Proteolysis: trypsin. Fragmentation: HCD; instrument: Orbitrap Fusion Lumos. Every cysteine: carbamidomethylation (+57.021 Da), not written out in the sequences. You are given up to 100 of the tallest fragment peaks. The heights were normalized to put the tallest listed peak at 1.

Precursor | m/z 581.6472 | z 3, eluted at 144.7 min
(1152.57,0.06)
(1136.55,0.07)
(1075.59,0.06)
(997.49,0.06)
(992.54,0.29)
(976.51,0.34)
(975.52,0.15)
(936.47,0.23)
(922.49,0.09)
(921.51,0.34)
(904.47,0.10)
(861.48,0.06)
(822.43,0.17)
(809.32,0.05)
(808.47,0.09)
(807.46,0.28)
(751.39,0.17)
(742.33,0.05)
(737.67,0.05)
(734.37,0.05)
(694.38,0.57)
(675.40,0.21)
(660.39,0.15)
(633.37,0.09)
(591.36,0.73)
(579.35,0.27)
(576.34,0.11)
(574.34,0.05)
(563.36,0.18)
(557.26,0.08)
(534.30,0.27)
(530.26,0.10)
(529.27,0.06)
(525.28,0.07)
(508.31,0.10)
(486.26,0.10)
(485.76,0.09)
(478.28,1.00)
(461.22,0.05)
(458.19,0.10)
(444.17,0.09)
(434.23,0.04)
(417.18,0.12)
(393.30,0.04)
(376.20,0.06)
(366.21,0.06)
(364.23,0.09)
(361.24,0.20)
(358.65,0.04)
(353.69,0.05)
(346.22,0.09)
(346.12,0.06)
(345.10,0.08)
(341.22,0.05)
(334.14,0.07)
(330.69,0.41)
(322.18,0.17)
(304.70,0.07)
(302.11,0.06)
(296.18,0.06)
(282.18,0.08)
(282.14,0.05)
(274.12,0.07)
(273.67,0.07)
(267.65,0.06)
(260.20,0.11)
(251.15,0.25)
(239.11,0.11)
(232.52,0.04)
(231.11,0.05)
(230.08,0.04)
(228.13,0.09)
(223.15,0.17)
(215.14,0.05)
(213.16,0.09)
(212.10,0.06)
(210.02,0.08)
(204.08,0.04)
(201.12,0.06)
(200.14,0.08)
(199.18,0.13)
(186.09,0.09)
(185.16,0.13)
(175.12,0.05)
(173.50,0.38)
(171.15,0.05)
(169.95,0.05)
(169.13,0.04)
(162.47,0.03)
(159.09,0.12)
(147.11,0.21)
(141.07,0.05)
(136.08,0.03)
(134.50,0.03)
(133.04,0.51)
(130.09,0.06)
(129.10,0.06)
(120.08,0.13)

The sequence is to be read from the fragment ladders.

The precursor ion at m/z 581.6472 carries charge 3+, so its neutral mass is 1741.920 Da.

y ions: C-terminus first, starting mass water plus a proton (19.018):
y1 147.11: +128.09 = K
y2 260.20: +113.09 = L/I
y3 361.24: +101.04 = T
y4 508.31: +147.07 = F
y5 579.35: +71.04 = A
y6 694.38: +115.03 = D
y7 807.46: +113.08 = L/I
y8 921.51: +114.05 = N
y9 992.54: +71.03 = A
y10 1152.57: +160.03 = C(+57.02)
From the end of the y ladder to the whole peptide (MH+): 590.36 = an unassigned stretch

b series from the N-terminal end, starting value H+ (1.007):
b2 251.15: +250.14 = maybe H + L/I; order not shown
b3 364.23: +113.08 = L/I
b4 478.28: +114.05 = N
b5 591.36: +113.08 = L/I
b6 751.39: +160.03 = C(+57.02)
b7 822.43: +71.04 = A
b8 936.47: +114.04 = N

Result: [gap 250.14]LNLCANLDAFTLK, incomplete where a mass is shown. L is written for L/I.

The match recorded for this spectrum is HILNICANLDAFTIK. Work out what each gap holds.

250.14 Da is HI, whose residues add up to 250.143.
Whole peptide: calculated 1741.919 Da, measured 1741.920.

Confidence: 99%
Ions assigned: 120.08: immonium F | 129.10: y1-H2O+ | 130.09: y1-NH3+ | 133.04: immonium C(cam) | 147.11: y1+ | 186.09: AN internal | 200.14: LN-CO internal | 215.14: TI internal | 223.15: a2+ | 228.13: LN internal | 251.15: b2+ | 260.20: y2+ | 274.12: IC internal | 296.18: b5++ | 334.14: DAF internal | 341.22: ILN internal | 346.12: CAN internal | 346.22: b3-H2O+ | 361.24: y3+ | 364.23: b3+ | 376.20: b6++ | 478.28: b4+ | 508.31: y4+ | 525.28: b9++ | 563.36: a5+ | 579.35: y5+ | 591.36: b5+ | 694.38: y6+ | 734.37: b6-NH3+ | 751.39: b6+ | 807.46: y7+ | 822.43: b7+ | 904.47: y8-NH3+ | 921.51: y8+ | 936.47: b8+ | 975.52: y9-NH3+ | 992.54: y9+ | 1152.57: y10+